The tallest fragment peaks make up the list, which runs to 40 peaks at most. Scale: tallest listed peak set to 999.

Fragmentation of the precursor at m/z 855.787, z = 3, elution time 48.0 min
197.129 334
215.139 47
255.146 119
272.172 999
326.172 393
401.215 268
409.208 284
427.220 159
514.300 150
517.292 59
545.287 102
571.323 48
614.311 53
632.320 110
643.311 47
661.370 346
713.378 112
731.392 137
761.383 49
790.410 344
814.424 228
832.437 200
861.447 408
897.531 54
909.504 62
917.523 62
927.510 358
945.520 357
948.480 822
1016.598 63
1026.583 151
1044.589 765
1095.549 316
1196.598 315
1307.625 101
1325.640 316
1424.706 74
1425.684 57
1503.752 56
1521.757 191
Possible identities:
1. FFLHSVTLVPVETFSAEFLEPR - 99%
Modified residues: none; Theoretical neutral mass: 2564.3315 Da; Order taken from the database: F1-H4, P21-R22
Assigned peaks:
197.129	int(VP)
215.139	int(TL)
255.146	y2-NH3
272.172	y2
326.172	int(PVE)
401.215	y3
427.220	int(PVET)
514.300	y4
517.292	a4
545.287	b4
571.323	b10++
614.311	b5-H2O
632.320	b5
661.370	y5
713.378	b6-H2O
731.392	b6
761.383	y13++
790.410	y6
814.424	b7-H2O
832.437	b7
861.447	y7
917.523	a8
927.510	b8-H2O
945.520	b8
948.480	y8
1016.598	a9
1026.583	b9-H2O
1044.589	b9
1095.549	y9
1196.598	y10
1307.625	y11-H2O
1325.640	y11
1424.706	y12
1503.752	y13-H2O
1521.757	y13

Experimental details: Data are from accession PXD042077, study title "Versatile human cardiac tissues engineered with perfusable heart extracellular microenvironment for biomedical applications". In terms of species, the sample is from Sus scrofa domesticus. The sample: material: decellularized heart extracellular matrix hydrogel. The proteins had been digested by trypsin. Fragmentation by HCD; spectra measured on Q Exactive HF.